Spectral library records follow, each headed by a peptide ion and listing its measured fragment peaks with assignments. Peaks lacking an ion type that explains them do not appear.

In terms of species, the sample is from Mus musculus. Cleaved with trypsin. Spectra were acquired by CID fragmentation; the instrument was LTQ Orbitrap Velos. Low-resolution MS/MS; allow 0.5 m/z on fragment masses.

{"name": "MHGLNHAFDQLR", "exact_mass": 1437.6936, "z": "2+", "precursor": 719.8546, "mz": [269.17, 326.24, 416.37, 417.35, 444.08, 501.01, 531.28, 553.32, 585.97, 654.59, 673.38, 678.48, 679.52, 690.44, 749.49, 750.52, 761.46, 886.52, 887.52, 1000.63, 1001.60, 1023.55, 1024.51, 1113.62, 1114.79, 1153.70, 1170.67, 1171.65], "abundance": [0.359, 0.248, 0.696, 0.141, 0.147, 0.122, 0.245, 0.166, 1.000, 0.708, 0.113, 0.751, 0.141, 0.219, 0.727, 0.177, 0.220, 0.799, 0.318, 0.465, 0.290, 0.449, 0.134, 0.209, 0.145, 0.107, 0.756, 0.413], "label": ["b2", "b3", "y3", "y3 M+1", "y7++", "y8++", "y4", "b5", "y10++", "y11++", "b6-NH3", "y5", "y5 M+1", "b6", "y6", "y6 M+1", "b7", "y7", "y7 M+1", "y8", "y8 M+1", "b9", "b9 M+1", "y9", "y9 M+1", "y10-NH3", "y10", "y10 M+1"]}
ID confidence: firm, 99%

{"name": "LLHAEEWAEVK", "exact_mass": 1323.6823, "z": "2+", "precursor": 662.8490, "mz": [246.30, 364.38, 435.39, 549.95, 564.40, 606.52, 632.41, 761.49, 879.64, 890.52, 891.51, 961.49, 962.59, 1079.58, 1098.61], "abundance": [0.036, 0.056, 0.030, 1.000, 0.032, 0.094, 0.077, 0.072, 0.047, 0.148, 0.078, 0.202, 0.095, 0.073, 0.061], "label": ["y2", "b3", "b4", "y9++", "b5", "y10++", "y5", "y6", "b7", "y7", "y7 M+1", "y8", "y8 M+1", "b9", "y9"]}
ID confidence: firm, 99%